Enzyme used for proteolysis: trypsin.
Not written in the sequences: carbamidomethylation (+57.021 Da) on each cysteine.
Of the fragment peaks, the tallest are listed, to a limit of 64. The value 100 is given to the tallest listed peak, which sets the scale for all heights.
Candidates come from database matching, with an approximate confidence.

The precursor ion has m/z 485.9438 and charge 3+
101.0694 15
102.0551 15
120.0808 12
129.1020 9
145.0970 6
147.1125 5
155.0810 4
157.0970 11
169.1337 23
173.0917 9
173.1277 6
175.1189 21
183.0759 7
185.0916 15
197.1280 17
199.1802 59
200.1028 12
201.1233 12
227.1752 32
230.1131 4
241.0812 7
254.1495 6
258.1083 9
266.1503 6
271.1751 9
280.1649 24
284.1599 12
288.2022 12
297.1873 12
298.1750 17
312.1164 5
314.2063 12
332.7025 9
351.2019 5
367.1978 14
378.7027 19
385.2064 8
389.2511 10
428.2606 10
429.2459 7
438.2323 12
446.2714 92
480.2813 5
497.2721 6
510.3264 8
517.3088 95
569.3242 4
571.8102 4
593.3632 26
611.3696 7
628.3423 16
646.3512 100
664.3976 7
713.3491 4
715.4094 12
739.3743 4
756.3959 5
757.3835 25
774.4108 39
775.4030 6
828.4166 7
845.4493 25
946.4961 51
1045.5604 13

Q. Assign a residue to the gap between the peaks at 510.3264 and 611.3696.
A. Taking the difference yields 101.0432, in agreement with threonine (T), residue mass 101.0477.

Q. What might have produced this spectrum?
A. ILSPVTAQEAGTIR
How sure: near certain, 99%
Other contenders: -

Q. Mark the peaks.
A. 175.1189 = y1 | 288.2022 = y2 | 389.2511 = y3 | 446.2714 = y4 | 517.3088 = y5 | 646.3512 = y6 | 774.4108 = y7 | 845.4493 = y8 | 946.4961 = y9 | 1045.5604 = y10 | 571.8102 = y11++ | 227.1752 = b2 | 314.2063 = b3 | 510.3264 = b5 | 611.3696 = b6 | 271.1751 = y2-NH3 | 428.2606 = y4-H2O | 429.2459 = y4-NH3 | 628.3423 = y6-H2O | 756.3959 = y7-H2O | 757.3835 = y7-NH3 | 378.7027 = y7-H2O++ | 828.4166 = y8-NH3 | 593.3632 = b6-H2O | 664.3976 = b7-H2O | 199.1802 = a2 | 145.0970 = int(TA-CO) | 155.0810 = int(TA-H2O) | 157.0970 = int(SP-CO) | 169.1337 = int(PV-CO) | 173.0917 = int(TA) | 173.1277 = int(LS-CO) | 185.0916 = int(SP) | 197.1280 = int(PV) | 200.1028 = int(AQ) | 201.1233 = int(LS) | 230.1131 = int(AGT) | 258.1083 = int(QE) | 266.1503 = int(SPV-H2O) | 280.1649 = int(LSP-H2O) | 284.1599 = int(SPV) | 298.1750 = int(LSP) | 385.2064 = int(SPVT) | 497.2721 = int(PVTAQ) | 101.0694 = immonium Q | 102.0551 = immonium E

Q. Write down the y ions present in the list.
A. y1, y2, y3, y4, y5, y6, y7, y8, y9, y10 and y11.